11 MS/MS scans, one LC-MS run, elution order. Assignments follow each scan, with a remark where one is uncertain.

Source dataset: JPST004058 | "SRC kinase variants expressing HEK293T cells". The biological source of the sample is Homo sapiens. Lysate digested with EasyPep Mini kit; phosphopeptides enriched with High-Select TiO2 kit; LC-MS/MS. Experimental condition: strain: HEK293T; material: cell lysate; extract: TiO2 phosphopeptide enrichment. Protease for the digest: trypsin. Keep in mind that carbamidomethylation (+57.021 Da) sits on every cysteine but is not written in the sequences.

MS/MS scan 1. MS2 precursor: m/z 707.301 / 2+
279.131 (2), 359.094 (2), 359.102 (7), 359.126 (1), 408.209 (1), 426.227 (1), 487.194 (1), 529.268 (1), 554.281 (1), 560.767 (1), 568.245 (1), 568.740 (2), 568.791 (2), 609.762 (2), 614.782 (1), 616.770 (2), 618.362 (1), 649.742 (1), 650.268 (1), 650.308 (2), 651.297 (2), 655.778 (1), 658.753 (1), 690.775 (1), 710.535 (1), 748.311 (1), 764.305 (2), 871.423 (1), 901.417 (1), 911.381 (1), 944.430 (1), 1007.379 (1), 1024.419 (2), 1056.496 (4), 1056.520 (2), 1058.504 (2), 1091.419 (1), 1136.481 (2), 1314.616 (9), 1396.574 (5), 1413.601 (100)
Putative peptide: RGGHQNNY(ph)KPY, 65% or RGGHQNNYKPY(ph), 25%
Positional isomers that this scan does not fully resolve.
Assignments (first sequence): y2+ 279.131 | y4+ 650.268 | y5+ 764.305 | b4+ 408.209 | b6+ 650.308 | b8+ 1007.379 | b9++ 568.245 | b10++ 616.770 | p+ 1413.601

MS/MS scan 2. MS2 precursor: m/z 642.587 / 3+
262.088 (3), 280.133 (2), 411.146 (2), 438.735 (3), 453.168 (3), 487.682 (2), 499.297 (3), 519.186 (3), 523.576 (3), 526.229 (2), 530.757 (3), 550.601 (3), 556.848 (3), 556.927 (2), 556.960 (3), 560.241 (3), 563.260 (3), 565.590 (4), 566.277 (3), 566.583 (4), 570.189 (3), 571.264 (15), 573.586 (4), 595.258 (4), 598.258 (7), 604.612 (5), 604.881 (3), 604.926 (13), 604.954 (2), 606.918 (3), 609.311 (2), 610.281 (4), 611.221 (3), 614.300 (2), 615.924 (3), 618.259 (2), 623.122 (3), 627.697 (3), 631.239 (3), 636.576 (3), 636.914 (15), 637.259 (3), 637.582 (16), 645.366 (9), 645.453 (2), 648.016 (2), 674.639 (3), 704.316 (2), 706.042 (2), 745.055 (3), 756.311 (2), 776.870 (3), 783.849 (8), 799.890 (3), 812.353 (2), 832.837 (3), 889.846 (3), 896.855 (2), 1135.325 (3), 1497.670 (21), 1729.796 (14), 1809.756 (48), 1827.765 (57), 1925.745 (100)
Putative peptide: CTS(ph)PRSS(ph)DTEENVKR, 20% or CTS(ph)PRSSDT(ph)EENVKR, 15% or CTS(ph)PRS(ph)SDTEENVKR, 10%
Positional isomers that this scan does not fully resolve.
Assignments (first sequence): y5+ 645.366 | y12+ 1497.670 | y13++ 832.837 | b2+ 262.088 | y4-NH3+ 499.297 | y13-H3PO4++ 783.849 | b9-NH3+ 1135.325 | p-H2O+++ 636.576 | p-NH3+++ 636.914 | p+ 1925.745

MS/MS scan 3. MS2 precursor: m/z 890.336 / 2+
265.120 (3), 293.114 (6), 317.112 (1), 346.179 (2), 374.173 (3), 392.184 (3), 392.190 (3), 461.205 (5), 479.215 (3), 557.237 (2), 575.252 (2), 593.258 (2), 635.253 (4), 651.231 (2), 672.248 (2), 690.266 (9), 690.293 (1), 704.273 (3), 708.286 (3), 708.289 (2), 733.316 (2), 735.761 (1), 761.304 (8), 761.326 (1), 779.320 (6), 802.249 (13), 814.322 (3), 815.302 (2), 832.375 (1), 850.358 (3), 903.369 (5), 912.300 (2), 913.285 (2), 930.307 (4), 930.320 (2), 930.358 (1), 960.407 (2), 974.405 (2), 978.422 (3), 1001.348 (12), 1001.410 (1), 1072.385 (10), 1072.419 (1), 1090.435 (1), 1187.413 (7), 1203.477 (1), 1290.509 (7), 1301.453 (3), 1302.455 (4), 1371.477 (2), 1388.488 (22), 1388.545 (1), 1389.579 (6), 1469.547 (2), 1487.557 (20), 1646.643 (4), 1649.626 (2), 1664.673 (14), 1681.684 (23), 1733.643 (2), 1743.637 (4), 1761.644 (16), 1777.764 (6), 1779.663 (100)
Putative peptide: EYVSNDAAQS(ph)DDEEK, 99%
Molecular formula: C68H103N18O36P | Theoretical neutral mass: 1778.6520 Da | Cleavages seen: 9 of 14
Assignments: y5+ 635.253 | y6+ 802.249 | y7+ 930.307 | y8+ 1001.348 | y9+ 1072.385 | y10+ 1187.413 | y11+ 1301.453 | y11++ 651.231 | y12+ 1388.488 | y13+ 1487.557 | b2+ 293.114 | b3+ 392.184 | b4+ 479.215 | b5+ 593.258 | b6+ 708.286 | b7+ 779.320 | b8+ 850.358 | b9+ 978.422 | y6-H3PO4+ 704.273 | y7-H2O+ 912.300 | y7-NH3+ 913.285 | y8-H3PO4+ 903.369 | y9-H3PO4+ 974.405 | y11-H3PO4+ 1203.477 | y12-H3PO4+ 1290.509 | y13-H3PO4+ 1389.579 | y13-H2O+ 1469.547 | b3-H2O+ 374.173 | b4-H2O+ 461.205 | b5-H2O+ 575.252 | b7-H2O+ 761.304 | b9-H2O+ 960.407 | a2+ 265.120 | p+ 1779.663 | SND internal 317.112

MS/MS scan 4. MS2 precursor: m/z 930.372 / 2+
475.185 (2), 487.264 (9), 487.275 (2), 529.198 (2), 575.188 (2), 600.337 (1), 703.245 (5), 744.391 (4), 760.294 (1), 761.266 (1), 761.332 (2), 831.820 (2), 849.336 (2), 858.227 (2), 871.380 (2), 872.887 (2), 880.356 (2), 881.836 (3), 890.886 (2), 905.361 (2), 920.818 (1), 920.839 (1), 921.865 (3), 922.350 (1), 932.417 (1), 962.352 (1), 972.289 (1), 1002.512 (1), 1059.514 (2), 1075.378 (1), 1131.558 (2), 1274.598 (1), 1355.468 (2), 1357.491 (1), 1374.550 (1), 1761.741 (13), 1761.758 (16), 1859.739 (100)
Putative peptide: GGGS(ph)CSGSAGGGGSGSLPSQR, 70% or GGGSCS(ph)GSAGGGGSGSLPSQR, 15%
Positional isomers that this scan does not fully resolve.
Assignments (first sequence): y4+ 487.264 | y5+ 600.337 | y7+ 744.391 | y11+ 1002.512 | y12+ 1059.514 | y15+ 1274.598 | y17++ 761.332 | b10+ 858.227 | b12+ 972.289 | b9-H3PO4+ 703.245 | b15-H3PO4+ 1075.378 | b17-H2O+ 1355.468 | p-NH3++ 921.865

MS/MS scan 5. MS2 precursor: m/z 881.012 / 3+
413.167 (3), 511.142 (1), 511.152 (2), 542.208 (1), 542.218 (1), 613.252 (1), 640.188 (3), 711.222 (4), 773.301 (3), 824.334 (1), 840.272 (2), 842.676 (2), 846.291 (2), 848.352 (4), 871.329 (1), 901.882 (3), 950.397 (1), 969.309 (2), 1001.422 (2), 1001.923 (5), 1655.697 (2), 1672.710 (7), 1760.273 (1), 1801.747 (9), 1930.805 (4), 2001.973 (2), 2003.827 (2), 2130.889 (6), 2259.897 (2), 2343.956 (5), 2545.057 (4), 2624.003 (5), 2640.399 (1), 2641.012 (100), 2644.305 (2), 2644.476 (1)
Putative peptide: AET(ph)EEAEEPEEDGEEHVCVSASK, 90%
Molecular formula: C102H158N27O51PS | Theoretical neutral mass: 2640.0058 Da | Cleavages seen: 6 of 22
Assignments: y15+ 1672.710 | y16+ 1801.747 | y17+ 1930.805 | y18++ 1001.422 | y19+ 2130.889 | y20+ 2259.897 | b4+ 511.142 | b5+ 640.188 | b6+ 711.222 | b7+ 840.272 | b8+ 969.309 | y15-NH3+ 1655.697 | b4-H3PO4+ 413.167 | b5-H3PO4+ 542.208 | b6-H3PO4+ 613.252 | b8-H3PO4+ 871.329 | p-H3PO4+++ 848.352 | p+ 2641.012 | y18++ isotope 1001.923

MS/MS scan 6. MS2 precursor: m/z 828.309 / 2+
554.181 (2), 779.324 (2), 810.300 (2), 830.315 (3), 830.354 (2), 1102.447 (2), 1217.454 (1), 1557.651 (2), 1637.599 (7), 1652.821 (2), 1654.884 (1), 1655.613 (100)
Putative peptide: HGDEDTY(ph)Y(ph)LQVR, 50% or HGDEDT(ph)Y(ph)YLQVR, 5% or HGDEDT(ph)YY(ph)LQVR, 5%
Positional isomers that this scan does not fully resolve.
Assignments (first sequence): y7+ 1102.447 | y8+ 1217.454 | b5+ 554.181 | p-H3PO4++ 779.324 | p+ 1655.613

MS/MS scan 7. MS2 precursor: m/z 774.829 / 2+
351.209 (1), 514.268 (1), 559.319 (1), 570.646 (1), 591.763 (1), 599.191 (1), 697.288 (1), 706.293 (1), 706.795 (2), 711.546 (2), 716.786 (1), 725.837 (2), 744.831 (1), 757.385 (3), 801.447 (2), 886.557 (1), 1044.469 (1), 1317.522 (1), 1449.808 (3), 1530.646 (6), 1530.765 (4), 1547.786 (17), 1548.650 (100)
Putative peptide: HDDHY(ph)ELIVDGR, 90%
Molecular formula: C63H94N19O25P | Theoretical neutral mass: 1547.6406 Da | Cleavages seen: 5 of 11
Assignments: y5+ 559.319 | y7+ 801.447 | y8+ 1044.469 | y11++ 706.293 | b10+ 1317.522 | y11-H2O++ 697.288 | p-H3PO4++ 725.837 | p+ 1548.650 | y11++ isotope 706.795

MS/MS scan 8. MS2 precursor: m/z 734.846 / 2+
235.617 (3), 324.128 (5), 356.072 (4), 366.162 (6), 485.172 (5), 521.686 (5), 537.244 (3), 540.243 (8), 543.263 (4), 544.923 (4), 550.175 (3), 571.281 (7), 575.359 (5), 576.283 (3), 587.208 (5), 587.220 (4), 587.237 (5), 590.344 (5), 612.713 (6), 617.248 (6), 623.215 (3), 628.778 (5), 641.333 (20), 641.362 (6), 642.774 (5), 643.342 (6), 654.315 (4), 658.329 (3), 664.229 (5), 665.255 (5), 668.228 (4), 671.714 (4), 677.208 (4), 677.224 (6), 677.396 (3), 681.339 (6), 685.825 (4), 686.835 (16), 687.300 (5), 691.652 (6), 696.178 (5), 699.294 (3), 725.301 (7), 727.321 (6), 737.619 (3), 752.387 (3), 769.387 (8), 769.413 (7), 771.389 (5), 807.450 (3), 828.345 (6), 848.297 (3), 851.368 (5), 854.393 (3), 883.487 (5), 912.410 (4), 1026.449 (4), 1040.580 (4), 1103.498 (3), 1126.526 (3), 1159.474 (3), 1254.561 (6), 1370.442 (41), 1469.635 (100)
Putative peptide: TIEY(ph)LQPNPASR, 80% or T(ph)IEYLQPNPASR, 5%
Positional isomers that this scan does not fully resolve.
Assignments (first sequence): y6+ 641.333 | y7+ 769.387 | y10+ 1254.561 | b4+ 587.208 | b6+ 828.345

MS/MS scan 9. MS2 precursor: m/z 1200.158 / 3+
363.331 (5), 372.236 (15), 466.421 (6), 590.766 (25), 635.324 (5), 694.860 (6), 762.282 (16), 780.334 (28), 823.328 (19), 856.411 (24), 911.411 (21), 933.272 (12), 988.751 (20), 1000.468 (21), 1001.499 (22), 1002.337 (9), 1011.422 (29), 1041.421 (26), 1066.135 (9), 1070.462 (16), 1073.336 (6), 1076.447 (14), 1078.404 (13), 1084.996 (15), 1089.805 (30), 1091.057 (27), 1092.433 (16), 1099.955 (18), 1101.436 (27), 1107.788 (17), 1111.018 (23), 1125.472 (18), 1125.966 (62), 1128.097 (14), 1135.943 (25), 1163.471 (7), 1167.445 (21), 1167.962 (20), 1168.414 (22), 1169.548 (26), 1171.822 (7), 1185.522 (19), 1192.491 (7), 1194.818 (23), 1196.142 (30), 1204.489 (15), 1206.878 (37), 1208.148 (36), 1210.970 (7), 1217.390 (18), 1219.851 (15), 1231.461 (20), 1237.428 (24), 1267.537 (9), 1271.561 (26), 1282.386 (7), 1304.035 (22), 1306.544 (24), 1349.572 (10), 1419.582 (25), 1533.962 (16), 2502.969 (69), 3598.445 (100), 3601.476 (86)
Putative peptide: SNDSTEQNLSDGTPMPDSY(ph)PTTPSSTDAATSESK, 30% or SNDSTEQNLSDGTPMPDSYPTT(ph)PSSTDAATSESK, 15% or SNDSTEQNLSDGTPMPDSYPT(ph)TPSSTDAATSESK, 5%
Positional isomers that this scan does not fully resolve.
Assignments (first sequence): y12++ 590.766 | y19++ 1011.422 | y21++ 1125.472 | y23++ 1204.489 | b7+ 762.282 | b10+ 1076.447 | b13+ 1349.572 | b12-NH3+ 1231.461 | p+ 3598.445

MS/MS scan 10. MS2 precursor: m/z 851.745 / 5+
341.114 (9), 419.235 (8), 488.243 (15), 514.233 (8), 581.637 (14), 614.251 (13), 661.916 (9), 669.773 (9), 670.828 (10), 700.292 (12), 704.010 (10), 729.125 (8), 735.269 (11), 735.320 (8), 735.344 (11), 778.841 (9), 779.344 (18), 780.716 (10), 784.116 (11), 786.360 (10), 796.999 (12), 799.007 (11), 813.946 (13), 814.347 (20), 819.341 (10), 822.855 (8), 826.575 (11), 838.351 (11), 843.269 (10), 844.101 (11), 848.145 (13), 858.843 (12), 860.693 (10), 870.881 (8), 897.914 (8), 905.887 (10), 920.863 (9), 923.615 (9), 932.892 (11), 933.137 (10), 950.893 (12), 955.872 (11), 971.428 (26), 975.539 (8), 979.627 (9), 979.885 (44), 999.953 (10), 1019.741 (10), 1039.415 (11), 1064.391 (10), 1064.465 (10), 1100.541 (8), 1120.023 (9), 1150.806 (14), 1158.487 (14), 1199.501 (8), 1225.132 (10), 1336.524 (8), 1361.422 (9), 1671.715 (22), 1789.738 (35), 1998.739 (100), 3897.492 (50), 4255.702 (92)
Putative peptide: EPIPEEQEMDFRPVDEGEECS(ph)DSEGSHNEEAKEPDK, 85%
Molecular formula: C170H257N46O76PS2 | Theoretical neutral mass: 4253.6839 Da | Cleavages seen: 9 of 35
Assignments: y4+ 488.243 | y13++ 735.320 | y14++ 778.841 | y15+ 1671.715 | y17+ 1998.739 | y18++ 1064.391 | y26+++ 1019.741 | b16++ 971.428 | b17++ 999.953 | b18++ 1064.465 | y16-H3PO4++ 870.881 | y17-H3PO4++ 950.893 | y33-H2O+ 3897.492 | b4-H2O+ 419.235 | b15-H2O++ 897.914 | p-H2O^5 848.145

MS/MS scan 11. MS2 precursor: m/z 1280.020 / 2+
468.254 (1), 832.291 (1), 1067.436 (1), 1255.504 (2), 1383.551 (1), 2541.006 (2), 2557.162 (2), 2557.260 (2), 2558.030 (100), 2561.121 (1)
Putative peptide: NQDETEDTELQGMNEY(ph)LSSFK at M+1, 90%
Molecular formula: C103H157N26O46PS | Theoretical neutral mass: 2557.0204 Da | Cleavages seen: 5 of 20
Assignments: y4+ 468.254 | y8+ 1067.436 | y10+ 1255.504 | y11+ 1383.551 | b7+ 832.291